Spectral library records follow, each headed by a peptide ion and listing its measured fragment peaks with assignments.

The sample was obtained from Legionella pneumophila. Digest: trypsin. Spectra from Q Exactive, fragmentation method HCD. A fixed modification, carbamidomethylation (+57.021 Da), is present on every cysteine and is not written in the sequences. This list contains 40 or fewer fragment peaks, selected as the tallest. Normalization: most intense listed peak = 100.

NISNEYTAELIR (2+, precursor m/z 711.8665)
120.081 6
136.076 10 immonium Y
138.055 10
141.103 5
155.118 11
175.087 8
175.119 12 y1
183.113 11
200.140 100 a2
202.083 5 internal SN
228.135 29 b2
290.114 8
302.367 6
315.167 5 b3
330.130 8
331.125 4 internal SNE
335.140 7
366.145 5
376.173 4
376.194 8
384.156 8
401.288 7 y3
489.279 5
530.331 5 y4
601.368 9 y5
617.338 11
702.416 22 y6
730.422 20
748.360 13
843.507 4
861.445 6
865.480 26 y7
900.528 22
962.492 8
994.523 10 y8
1063.591 5
1093.534 5
1108.566 14 y9
1178.567 6 y10-NH3
1195.598 59 y10
Est. probability: 0.99

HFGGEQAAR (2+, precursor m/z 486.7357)
110.072 100 immonium H
120.081 4 immonium F
138.066 8
158.092 2 y1-NH3
166.061 2
175.119 10 y1
212.118 5
213.033 4
229.130 1 y2-NH3
240.113 3
257.139 43 a2
261.155 2
268.108 1
285.134 40 b2
300.166 1 y3-NH3
302.358 2
302.369 1
317.193 1 y3
324.145 5 b3-H2O
372.151 1 internal GGEQ
445.251 7 y4
477.730 3 p-H2O(2+)
574.295 2 y5
631.316 7 y6
656.277 1 b6
670.327 1 y7-H2O
671.310 2 y7-NH3
688.337 79 y7
724.292 4
727.315 1 b7
798.352 1 b8
818.377 1 y8-NH3
835.405 64 y8
845.389 1
Est. probability: 0.99